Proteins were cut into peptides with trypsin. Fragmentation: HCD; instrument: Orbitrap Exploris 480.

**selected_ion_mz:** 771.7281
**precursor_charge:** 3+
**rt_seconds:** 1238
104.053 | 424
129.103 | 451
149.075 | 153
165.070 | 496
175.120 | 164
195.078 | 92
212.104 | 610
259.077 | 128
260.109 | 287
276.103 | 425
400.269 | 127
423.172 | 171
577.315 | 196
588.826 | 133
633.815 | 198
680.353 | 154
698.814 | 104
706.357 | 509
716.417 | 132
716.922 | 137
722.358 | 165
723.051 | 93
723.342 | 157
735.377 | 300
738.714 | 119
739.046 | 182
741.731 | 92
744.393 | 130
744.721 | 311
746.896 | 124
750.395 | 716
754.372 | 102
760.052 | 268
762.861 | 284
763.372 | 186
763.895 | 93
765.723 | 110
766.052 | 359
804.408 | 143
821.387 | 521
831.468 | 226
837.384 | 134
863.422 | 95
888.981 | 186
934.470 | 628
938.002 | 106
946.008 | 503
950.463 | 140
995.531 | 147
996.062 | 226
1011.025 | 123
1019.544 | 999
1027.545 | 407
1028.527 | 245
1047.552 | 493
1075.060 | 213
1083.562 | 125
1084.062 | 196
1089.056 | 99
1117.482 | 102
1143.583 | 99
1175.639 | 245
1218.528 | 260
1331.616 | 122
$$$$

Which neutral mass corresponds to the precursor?
Take the m/z, subtract 1.00728, multiply what remains by 3, and you get 2312.162 Da.

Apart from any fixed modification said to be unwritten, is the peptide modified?
Yes - oxidation on M1.

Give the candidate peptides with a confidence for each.
M[+15.9949]QFNDTEKKKLLDEGMLTR
Probability correct: 99%

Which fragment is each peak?
imm. M (104.053), y1 (175.120), b2-CH4SO (212.104), b2-NH3 (259.077), b2 (276.103), b3 (423.172), y5 (577.315), b10++ (633.815), y6 (706.357), y12++ (716.417), y12++ isotope (716.922), b12++ (746.896), prec-CH4SO+++ (750.395), prec-H2O+++ (765.723), prec-NH3+++ (766.052), b13++ (804.408), y7 (821.387), y14++ (831.468), y15++ (888.981), y8 (934.470), y16++ (946.008), y17-NH3++ (1011.025), y17++ (1019.544), y9 (1047.552), y18-NH3++ (1075.060), y18++ (1083.562), y18++ isotope (1084.062), y10 (1175.639)

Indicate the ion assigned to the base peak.
The ion y17++ gives the peak at m/z 1019.544; it corresponds to the last 17 residues (FNDTEKKKLLDEGMLTR), charge 2+.

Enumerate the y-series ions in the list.
y1, y5, y6, y7, y8, y9, y10, y12, y14, y15, y16, y17 and y18.

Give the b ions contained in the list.
b2, b3, b10, b12 and b13.